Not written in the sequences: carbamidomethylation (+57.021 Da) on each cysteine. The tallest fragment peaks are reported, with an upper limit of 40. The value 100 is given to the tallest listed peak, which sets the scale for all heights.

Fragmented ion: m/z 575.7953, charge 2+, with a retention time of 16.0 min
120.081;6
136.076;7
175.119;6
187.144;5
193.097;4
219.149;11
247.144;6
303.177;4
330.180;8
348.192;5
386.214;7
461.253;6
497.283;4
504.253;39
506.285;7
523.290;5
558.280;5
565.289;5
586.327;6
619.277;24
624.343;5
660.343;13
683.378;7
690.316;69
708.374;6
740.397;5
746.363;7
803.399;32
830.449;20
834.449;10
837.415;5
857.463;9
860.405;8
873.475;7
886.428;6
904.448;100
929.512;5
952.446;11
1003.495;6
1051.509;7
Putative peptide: FVTIADGGAGSR
Match confidence: 0.99
Mods: none; Explained intensity: 61%; Bond coverage: 6 of 11; Neutral mass: 1149.576 Da; Order not shown by the fragments: F1-V2, G7-S11
Fragment ions: 120.081 (immonium F), 175.119 (y1), 219.149 (a2), 247.144 (b2), 330.180 (b3-H2O), 348.192 (b3), 504.253 (y6), 619.277 (y7), 690.316 (y8), 803.399 (y9), 904.448 (y10)

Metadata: Derived from Polytomella sp. SAG 198.80. The protein sample was treated with trypsin for digestion. Mass spectrometer used: Q Exactive HF.